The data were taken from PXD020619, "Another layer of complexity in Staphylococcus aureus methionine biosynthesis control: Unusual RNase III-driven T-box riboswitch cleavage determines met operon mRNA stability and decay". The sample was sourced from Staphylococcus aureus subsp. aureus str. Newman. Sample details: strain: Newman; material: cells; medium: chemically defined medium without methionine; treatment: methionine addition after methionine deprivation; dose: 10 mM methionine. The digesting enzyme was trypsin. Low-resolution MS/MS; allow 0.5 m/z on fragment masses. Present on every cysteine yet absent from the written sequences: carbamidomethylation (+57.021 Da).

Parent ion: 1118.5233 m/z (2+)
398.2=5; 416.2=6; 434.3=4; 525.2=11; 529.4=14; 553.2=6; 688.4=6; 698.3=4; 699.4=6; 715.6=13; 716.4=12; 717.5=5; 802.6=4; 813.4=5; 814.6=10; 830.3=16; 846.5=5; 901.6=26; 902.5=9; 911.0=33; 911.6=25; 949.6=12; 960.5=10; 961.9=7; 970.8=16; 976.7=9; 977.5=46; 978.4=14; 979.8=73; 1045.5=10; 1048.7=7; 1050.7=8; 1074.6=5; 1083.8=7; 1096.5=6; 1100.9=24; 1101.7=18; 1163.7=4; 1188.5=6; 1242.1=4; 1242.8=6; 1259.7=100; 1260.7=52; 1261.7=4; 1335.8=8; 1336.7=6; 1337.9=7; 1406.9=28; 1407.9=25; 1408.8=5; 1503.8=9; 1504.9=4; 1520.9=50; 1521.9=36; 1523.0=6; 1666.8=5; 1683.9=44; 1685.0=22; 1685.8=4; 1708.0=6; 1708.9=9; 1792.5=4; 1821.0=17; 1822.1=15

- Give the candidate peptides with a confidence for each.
  FMHHYNFPNFSVGETGPVR
Posterior probability: 99%

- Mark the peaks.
  b3-H2O: 398.2
b3: 416.2
y10++ or a4: 525.2
y5: 529.4
a5: 688.4
b5-H2O: 698.3
b5-NH3: 699.4
y7: 715.6
b5: 716.4
b5 13C: 717.5
a6: 802.6
b6-NH3: 813.4
y8: 814.6
b6: 830.3
y9: 901.6
y9 13C: 902.5
y16++: 911.0
a7: 949.6
b7-NH3: 960.5
b7: 977.5
b7 13C: 978.4
y17++: 979.8
y10: 1048.7
b8: 1074.6
y12-NH3: 1242.8
y12: 1259.7
y12 13C: 1260.7
b10: 1335.8
b10 13C: 1336.7
y13: 1406.9
y13 13C: 1407.9
b12-H2O or y14-NH3: 1503.8
y14: 1520.9
y15: 1683.9
y15 13C: 1685.0
b14: 1708.0
y16: 1821.0
y16 13C: 1822.1

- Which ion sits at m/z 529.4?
  Identity of m/z 529.4: y5 - the last 5 residues (TGPVR), charge 1+.

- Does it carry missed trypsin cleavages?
  Zero missed sites.